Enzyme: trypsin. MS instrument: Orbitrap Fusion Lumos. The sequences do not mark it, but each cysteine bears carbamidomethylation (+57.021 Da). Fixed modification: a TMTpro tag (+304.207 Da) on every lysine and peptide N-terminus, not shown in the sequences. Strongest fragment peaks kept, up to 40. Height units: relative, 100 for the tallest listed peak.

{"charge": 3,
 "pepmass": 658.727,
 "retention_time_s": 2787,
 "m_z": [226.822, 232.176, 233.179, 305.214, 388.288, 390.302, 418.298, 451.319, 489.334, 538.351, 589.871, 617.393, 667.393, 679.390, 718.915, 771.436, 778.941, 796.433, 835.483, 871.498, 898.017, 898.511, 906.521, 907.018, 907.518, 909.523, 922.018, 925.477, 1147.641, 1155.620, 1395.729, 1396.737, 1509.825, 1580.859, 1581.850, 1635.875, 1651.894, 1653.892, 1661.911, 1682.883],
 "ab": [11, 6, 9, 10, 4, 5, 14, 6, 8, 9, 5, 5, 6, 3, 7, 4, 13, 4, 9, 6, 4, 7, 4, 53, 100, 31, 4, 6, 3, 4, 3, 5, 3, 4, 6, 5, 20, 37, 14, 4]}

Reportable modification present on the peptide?
No reportable modification.

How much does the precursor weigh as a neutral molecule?
Result 1973.159 Da; calc: (m/z − 1.00728) × 3.

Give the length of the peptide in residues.
9 residues long.

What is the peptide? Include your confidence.
LAQKEEESK
Est. probability: 99%
Other contenders: none in contention

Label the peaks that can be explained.
- whole tag, 305.214
- a1+, 390.302
- b1+, 418.298
- y1+, 451.319
- b2+, 489.334
- y2+, 538.351
- b5++, 589.871
- b3+, 617.393
- y3+, 667.393
- y6++, 679.390
- b7++, 718.915
- y8++, 778.941
- y4+, 796.433
- y5+, 925.477

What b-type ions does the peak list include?
b1, b2, b3, b5 and b7.

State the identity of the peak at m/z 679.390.
Peak at m/z 679.390, assigned y6++: the last 6 residues (KEEESK), charge 2+.